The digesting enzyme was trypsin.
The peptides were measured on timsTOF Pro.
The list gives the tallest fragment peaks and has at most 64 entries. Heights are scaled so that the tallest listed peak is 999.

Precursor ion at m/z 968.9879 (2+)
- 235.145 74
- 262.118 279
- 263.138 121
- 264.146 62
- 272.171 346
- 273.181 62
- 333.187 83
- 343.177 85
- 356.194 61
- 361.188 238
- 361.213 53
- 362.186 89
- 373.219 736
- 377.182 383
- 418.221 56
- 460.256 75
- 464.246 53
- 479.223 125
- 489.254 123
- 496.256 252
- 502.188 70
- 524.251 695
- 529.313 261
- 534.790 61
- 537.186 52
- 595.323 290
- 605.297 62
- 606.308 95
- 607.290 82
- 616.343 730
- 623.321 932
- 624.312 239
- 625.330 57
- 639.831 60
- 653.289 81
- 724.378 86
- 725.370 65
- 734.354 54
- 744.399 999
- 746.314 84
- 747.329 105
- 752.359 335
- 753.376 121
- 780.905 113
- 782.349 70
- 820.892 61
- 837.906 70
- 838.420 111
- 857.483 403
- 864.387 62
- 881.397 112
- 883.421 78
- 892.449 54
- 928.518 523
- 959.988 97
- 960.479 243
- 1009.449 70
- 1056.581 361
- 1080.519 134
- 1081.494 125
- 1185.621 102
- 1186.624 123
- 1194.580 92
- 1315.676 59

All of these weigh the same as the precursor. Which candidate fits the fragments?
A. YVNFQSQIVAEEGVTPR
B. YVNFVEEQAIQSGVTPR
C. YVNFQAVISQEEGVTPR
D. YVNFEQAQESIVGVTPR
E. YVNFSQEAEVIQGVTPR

Pick B, YVNFVEEQAIQSGVTPR. Matches (b and y ions) = 7 for A, 17 for B, 7 for C, 8 for D and 7 for E.

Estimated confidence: 99%
Ion assignments: 272.17 = y2; 373.22 = y3; 529.31 = y5; 616.34 = y6; 744.40 = y7; 857.48 = y8; 928.52 = y9; 1056.58 = y10; 1185.62 = y11; 780.91 = y14++; 263.14 = b2; 377.18 = b3; 524.25 = b4; 623.32 = b5; 752.36 = b6; 881.40 = b7; 1009.45 = b8; 356.19 = y3-NH3; 734.35 = b6-H2O; 864.39 = b7-NH3; 235.15 = a2; 496.26 = a4; 595.32 = a5; 959.99 = p-H2O++; 960.48 = p-NH3++; 262.12 = internal NF; 361.19 = internal VNF; 460.26 = internal VNFV; 1186.62 = y11 iso1